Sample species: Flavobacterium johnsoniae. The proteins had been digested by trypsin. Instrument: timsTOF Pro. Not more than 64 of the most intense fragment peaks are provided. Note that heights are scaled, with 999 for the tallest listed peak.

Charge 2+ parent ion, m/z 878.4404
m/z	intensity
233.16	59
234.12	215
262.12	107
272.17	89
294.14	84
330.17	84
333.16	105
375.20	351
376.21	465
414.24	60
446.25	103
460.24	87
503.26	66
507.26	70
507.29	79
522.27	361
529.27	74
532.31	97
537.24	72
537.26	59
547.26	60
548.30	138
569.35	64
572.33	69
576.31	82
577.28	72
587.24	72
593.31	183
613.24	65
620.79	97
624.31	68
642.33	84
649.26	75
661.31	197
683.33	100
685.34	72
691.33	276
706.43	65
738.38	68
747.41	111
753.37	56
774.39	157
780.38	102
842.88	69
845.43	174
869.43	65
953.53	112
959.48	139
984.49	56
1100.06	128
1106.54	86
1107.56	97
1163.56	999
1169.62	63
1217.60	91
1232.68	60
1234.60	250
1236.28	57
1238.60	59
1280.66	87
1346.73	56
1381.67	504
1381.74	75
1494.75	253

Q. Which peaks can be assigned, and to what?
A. 547.26 y5; 661.31 y6 +N; 774.39 y7 +L; 845.43 y8 +A; 959.48 y9 +N; 1106.54 y10 +F; 1163.56 y11 +G; 1234.60 y12 +A; 1381.67 y13 +F; 691.33 y13(2+); 1494.75 y14 +I; 262.12 b2 +NF; 375.20 b3 +I; 522.27 b4 +F; 593.31 b5 +A; 1280.66 b12; 529.27 y5-H2O; 780.38 b7-NH3; 234.12 a2; 869.43 parent-H2O(2+); 333.16 int FNA

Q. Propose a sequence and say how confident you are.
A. NFIFAGFNALNAAEEK (near certain, 99%)

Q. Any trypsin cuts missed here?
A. It has none.

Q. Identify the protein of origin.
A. PD-(D/E)XK nuclease superfamily protein (SAMN05444388_109119, A0A1M5S4E6), residues 207 to 222.

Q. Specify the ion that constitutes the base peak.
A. Ion y11 is the peak at m/z 1163.56: the last 11 residues (GFNALNAAEEK), charge 1+.